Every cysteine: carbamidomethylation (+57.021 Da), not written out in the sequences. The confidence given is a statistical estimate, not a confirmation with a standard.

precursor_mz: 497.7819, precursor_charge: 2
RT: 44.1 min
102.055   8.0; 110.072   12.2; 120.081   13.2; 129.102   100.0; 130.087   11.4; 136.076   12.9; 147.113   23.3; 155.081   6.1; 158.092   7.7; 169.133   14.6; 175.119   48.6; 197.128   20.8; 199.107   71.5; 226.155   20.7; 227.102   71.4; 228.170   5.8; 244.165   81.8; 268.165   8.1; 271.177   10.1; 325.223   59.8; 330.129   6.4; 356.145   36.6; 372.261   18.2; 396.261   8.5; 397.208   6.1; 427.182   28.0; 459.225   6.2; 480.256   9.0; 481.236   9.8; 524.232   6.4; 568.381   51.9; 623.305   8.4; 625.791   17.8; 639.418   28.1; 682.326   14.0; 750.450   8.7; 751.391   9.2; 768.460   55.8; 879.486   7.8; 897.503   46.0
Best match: PEEAPVKPK
Chance of being right: 99%
Mods: none | Chemical formula: C45H75N11O14 | Monoisotopic mass: 993.5495 Da | Matched intensity: 83% | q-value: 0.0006 | Protein match: NAD(P) transhydrogenase, mitochondrial (Nnt, Q61941) | Species: Mus musculus | Observed mass: 993.549 Da | Order taken from the database: none
Annotation:
102.055   8.0 Imm-E; 110.072   12.2 ?; 120.081   13.2 ?; 129.102   100.0 y1-H2O; 130.087   11.4 y1-NH3; 136.076   12.9 ?; 147.113   23.3 y1; 155.081   6.1 ?; 158.092   7.7 ?; 169.133   14.6 int(PV-CO); 175.119   48.6 ?; 197.128   20.8 int(PV); 199.107   71.5 a2; 226.155   20.7 y2-H2O; 227.102   71.4 b2; 228.170   5.8 int(VK); 244.165   81.8 y2; 268.165   8.1 int(APV); 271.177   10.1 ?; 325.223   59.8 int(PVK); 330.129   6.4 int(EEA); 356.145   36.6 b3; 372.261   18.2 y3; 396.261   8.5 int(APVK); 397.208   6.1 int(EAPV); 427.182   28.0 b4; 459.225   6.2 ?; 480.256   9.0 ?; 481.236   9.8 ?; 524.232   6.4 b5; 568.381   51.9 y5; 623.305   8.4 b6; 625.791   17.8 ?; 639.418   28.1 y6; 682.326   14.0 ?; 750.450   8.7 y7-H2O; 751.391   9.2 b7; 768.460   55.8 y7; 879.486   7.8 y8-H2O; 897.503   46.0 y8

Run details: The sample was sourced from Mus musculus. Protease used: trypsin.